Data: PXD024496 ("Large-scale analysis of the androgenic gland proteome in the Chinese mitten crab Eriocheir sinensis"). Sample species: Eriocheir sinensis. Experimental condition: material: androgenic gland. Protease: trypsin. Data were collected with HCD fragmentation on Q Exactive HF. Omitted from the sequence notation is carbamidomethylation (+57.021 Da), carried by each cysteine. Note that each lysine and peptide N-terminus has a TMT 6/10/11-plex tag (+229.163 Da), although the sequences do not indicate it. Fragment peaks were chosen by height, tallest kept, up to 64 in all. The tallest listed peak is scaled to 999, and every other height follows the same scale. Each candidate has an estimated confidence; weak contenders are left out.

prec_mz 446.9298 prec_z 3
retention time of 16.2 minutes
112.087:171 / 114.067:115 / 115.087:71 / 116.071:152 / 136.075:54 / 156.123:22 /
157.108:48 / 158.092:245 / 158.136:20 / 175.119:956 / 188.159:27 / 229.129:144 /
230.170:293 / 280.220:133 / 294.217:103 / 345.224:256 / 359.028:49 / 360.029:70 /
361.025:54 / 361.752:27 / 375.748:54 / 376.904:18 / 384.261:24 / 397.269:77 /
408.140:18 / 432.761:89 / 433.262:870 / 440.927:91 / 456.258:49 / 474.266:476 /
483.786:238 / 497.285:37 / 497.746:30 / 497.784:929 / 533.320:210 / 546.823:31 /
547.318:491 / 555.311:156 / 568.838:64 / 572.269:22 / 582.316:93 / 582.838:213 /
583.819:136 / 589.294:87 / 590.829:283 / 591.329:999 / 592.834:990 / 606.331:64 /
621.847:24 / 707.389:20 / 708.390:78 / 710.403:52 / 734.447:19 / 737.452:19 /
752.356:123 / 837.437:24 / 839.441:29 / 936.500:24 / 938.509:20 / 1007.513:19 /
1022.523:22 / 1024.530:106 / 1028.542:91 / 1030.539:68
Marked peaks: immonium R-NH3 112.09, immonium Y 136.08, y1-H2O 157.11, y1-NH3 158.09, y1 175.12, y2-NH3 229.13, intact tag 230.17, b1^2 294.22, y3 345.22, b2^2 375.75, internal YDE 408.14, b3^2 433.26, precursor-H2O^3 440.93, y4-H2O 456.26, y4 474.27, b4^2 497.78, b5^2 547.32, y5-NH3 572.27, b6^2 582.84, y5 589.29, y6 752.36
Best hit: KYDEVAR
Probability correct: 99%
Not ruled out: none close
Mass error: -2.5 ppm; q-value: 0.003; Source protein: Tropomyosin (A4URH3); Residues: 161-167; Precursor neutral mass: 1337.768 Da; Order not fixed by the main ion series: none